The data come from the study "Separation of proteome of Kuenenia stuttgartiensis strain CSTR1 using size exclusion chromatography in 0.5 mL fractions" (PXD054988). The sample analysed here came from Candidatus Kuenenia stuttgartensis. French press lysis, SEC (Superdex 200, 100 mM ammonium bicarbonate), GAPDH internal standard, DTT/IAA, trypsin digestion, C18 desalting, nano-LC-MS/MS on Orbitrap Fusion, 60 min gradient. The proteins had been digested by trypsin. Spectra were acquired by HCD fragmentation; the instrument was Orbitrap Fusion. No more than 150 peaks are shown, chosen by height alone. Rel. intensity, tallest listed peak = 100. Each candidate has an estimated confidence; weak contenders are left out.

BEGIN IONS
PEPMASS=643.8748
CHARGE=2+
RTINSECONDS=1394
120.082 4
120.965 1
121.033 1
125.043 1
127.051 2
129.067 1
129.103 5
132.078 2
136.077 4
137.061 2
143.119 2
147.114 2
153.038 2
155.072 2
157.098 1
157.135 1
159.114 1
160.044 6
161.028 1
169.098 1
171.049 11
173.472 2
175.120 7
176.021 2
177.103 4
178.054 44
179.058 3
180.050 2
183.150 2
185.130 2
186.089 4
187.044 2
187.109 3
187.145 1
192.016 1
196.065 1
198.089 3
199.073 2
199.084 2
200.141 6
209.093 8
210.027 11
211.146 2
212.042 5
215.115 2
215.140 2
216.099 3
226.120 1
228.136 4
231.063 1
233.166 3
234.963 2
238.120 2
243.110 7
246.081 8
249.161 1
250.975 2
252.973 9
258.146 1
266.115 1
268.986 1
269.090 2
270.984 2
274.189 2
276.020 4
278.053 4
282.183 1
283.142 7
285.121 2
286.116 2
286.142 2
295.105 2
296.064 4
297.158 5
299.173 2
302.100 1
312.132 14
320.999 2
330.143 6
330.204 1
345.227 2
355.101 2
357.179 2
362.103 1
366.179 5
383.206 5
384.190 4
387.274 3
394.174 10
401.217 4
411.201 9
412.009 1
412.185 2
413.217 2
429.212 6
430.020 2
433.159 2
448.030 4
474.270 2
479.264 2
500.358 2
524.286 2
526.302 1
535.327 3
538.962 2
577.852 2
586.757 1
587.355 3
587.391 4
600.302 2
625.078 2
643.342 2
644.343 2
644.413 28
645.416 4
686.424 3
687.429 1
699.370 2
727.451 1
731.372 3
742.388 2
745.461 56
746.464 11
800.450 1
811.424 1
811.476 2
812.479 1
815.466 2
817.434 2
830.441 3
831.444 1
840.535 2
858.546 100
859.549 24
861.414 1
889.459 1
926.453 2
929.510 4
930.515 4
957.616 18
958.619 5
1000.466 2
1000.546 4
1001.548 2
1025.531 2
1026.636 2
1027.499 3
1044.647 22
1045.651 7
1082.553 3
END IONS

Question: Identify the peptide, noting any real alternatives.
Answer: GGQSVITGSIIVR [firm]

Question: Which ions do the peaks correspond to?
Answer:
internal SV-CO: 159.114
internal SV-H2O: 169.098
y1: 175.120
internal GQ: 186.089
internal SV: 187.109
internal IT-CO: 187.145
internal QS-H2O: 198.089
a3: 215.115
internal IT: 215.140
internal QS: 216.099
b3: 243.110
internal GSI: 258.146
y2: 274.189
b4-H2O: 312.132
b4: 330.143
y3: 387.274
a5: 401.217
b5-H2O: 411.201
b5-NH3: 412.185
b5: 429.212
y4: 500.358
b6-H2O: 524.286
y11-H2O^2: 577.852
y5: 587.391
y7-H2O: 727.451
y7: 745.461
y7 isotope: 746.464
y8-H2O: 840.535
y8: 858.546
y8 isotope: 859.549
y9: 957.616
y9 isotope: 958.619
y10-H2O: 1026.636
y10: 1044.647
y10 isotope: 1045.651

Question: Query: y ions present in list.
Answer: y1, y2, y3, y4, y5, y7, y8, y9 and y10.